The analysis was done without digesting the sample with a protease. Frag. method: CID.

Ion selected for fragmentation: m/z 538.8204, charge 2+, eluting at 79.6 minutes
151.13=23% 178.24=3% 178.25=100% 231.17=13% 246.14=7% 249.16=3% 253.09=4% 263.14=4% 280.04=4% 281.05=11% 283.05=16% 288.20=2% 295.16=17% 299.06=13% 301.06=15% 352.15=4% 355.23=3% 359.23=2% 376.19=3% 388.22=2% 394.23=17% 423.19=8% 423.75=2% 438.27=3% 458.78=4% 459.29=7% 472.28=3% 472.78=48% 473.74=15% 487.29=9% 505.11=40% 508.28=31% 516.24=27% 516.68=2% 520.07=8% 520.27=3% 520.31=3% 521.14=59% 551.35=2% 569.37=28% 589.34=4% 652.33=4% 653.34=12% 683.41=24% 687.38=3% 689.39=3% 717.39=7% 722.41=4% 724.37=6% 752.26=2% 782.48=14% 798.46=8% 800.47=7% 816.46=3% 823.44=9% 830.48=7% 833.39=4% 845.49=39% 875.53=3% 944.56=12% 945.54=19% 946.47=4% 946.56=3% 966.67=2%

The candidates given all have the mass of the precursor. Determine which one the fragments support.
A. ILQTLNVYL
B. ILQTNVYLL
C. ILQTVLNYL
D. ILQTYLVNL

Option A. Matched fragment ions of the b and y series: 9 for A, 3 for B, 5 for C and 4 for D.

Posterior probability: 99%
Matched peaks: {"y4": 508.28, "b5": 569.37, "b6": 683.41, "b8": 945.54, "y2": 295.16, "y3": 394.23, "b7": 782.48, "y6": 722.41, "b4-H2O": 438.27, "b3": 355.23, "b5-H2O": 551.35}